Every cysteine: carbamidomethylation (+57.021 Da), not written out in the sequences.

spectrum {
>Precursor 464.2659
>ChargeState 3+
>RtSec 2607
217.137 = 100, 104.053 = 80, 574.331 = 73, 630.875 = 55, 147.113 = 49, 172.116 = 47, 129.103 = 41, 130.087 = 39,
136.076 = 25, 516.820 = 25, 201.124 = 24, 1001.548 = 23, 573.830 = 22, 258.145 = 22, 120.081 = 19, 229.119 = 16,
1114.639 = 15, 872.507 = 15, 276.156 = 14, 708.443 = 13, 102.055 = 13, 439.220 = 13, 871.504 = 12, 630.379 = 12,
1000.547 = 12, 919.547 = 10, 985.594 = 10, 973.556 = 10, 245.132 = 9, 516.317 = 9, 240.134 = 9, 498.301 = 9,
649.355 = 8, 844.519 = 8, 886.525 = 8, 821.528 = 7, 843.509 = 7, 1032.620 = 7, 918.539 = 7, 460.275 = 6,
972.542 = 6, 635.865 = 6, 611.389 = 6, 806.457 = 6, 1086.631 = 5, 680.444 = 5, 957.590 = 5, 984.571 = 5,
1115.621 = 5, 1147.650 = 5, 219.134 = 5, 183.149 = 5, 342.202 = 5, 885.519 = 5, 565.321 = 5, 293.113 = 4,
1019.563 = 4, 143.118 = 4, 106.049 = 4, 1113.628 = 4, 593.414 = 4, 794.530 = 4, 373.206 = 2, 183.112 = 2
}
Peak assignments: 147.113: y1 +K, 276.156: y2 +E, 439.220: y3 +Y, 649.355: y5 +PI, 918.539: y7 +LR, 516.317: y8 2+ +L, 573.830: y9 2+ +D, 630.379: y10 2+ +L, 245.132: b2 +ML, 1115.621: b9, 129.103: y1-H2O, 130.087: y1-NH3, 258.145: y2-H2O, 565.321: y9-NH3 2+, 217.137: a2, 201.124: internal LD-CO, 229.119: internal LD, 293.113: internal YE, 342.202: internal LDL, 498.301: internal DLLR, 102.055: imm(E), 104.053: imm(M), 136.076: imm(Y)
Ranked matches: {"MLDLLRPIYEK": "99%"}
Formula: C64H107N15O17S
Theoretical neutral mass: 1389.7690 Da
Precursor error: +4.9 ppm
Explained intensity: 52%
Bonds covered: 8 of 10
Neutral mass: 1389.776 Da

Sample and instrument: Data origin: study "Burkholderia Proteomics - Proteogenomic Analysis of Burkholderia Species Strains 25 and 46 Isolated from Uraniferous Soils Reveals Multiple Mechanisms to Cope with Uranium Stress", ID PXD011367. The sample was sourced from Burkholderia sp. H5.7(2011). Experimental condition: strain: SRS-46; genome: SAMN08567954; material: cells; treatment: untreated (no uranium); dose: 0 µM uranium; time: 1 day; medium: 4 M medium with 0.04% yeast extract. The enzyme used for digestion was trypsin. Source instrument: Q Exactive.